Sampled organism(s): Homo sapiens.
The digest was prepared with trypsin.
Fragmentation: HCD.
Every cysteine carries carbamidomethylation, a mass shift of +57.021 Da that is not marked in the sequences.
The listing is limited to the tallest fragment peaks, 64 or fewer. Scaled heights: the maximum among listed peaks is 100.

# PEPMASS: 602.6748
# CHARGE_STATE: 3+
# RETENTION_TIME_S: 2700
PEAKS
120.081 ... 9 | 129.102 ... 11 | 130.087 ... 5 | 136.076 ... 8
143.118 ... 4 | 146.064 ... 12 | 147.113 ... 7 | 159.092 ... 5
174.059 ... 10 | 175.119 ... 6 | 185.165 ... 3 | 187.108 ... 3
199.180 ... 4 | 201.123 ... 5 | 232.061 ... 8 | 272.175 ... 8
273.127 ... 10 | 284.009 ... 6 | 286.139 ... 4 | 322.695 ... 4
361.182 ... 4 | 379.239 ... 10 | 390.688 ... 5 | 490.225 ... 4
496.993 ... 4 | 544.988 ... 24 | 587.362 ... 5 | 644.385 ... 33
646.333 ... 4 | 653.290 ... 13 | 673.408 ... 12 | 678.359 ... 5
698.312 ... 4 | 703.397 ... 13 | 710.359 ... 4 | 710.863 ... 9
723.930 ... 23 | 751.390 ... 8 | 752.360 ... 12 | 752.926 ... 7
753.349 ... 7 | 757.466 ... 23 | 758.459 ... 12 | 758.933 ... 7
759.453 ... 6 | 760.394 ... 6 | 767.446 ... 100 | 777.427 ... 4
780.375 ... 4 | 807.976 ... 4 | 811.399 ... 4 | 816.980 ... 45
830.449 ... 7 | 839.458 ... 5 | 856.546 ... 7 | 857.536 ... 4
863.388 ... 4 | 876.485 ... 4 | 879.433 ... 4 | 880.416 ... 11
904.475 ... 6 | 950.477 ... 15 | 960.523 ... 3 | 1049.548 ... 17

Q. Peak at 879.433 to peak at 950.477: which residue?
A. The residue matching the gap of 71.044 is alanine (A), residue mass 71.037.

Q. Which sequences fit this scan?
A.
1) [Acetyl]-MVSTYRVAVLGARGVGK (0.99)

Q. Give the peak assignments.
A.
- 147.113: y1
- 587.362: y6
- 644.385: y7
- 322.695: y7++
- 757.466: y8
- 379.239: y8++
- 856.546: y9
- 673.408: y13++
- 723.930: y14++
- 767.446: y15++
- 816.980: y16++
- 544.988: y16+++
- 174.059: b1
- 273.127: b2
- 780.375: b6
- 390.688: b6++
- 879.433: b7
- 950.477: b8
- 1049.548: b9
- 830.449: b16++
- 129.102: y1-H2O
- 130.087: y1-NH3
- 187.108: y2-NH3
- 758.933: y15-NH3++
- 807.976: y16-H2O++
- 146.064: a1
- 136.076: immonium Y